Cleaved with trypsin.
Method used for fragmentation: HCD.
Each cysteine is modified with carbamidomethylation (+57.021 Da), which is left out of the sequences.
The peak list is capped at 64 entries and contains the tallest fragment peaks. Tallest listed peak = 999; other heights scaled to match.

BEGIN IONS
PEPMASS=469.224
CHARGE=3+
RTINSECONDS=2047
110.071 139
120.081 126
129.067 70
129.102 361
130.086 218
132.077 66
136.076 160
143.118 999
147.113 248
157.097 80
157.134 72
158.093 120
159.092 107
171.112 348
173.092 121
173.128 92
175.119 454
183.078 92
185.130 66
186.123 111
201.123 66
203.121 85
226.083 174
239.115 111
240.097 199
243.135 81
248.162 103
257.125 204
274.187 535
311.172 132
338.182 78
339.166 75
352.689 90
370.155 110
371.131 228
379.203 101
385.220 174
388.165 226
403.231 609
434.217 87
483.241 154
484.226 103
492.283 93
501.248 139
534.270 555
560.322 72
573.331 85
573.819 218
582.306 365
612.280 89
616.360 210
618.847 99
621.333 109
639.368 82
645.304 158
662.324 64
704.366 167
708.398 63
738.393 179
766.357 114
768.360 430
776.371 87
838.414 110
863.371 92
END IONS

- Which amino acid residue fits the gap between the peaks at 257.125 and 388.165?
  gap=131.040; residue=methionine (M); residue mass=131.040

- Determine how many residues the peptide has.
  Residues: 11.

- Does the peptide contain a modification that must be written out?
  The answer is no.

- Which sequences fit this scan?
  QQMLENQMEVR - 99%

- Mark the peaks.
  158.093 y1-NH3, 175.119 y1, 239.115 b2-H2O, 240.097 b2-NH3, 257.125 b2, 274.187 y2, 370.155 b3-H2O, 385.220 y3-H2O, 388.165 b3, 403.231 y3, 483.241 b4-H2O, 484.226 b4-NH3, 501.248 b4, 534.270 y4, 612.280 b5-H2O, 645.304 y5-NH3, 662.324 y5, 776.371 y6

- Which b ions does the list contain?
  b2, b3 and b4.

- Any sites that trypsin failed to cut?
  None were missed.

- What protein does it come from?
  Spectrin beta chain, non-erythrocytic 1 (SPTBN1, Q01082, Homo sapiens), residues 1422 to 1432; the same sequence is also encoded elsewhere (other genes: 1).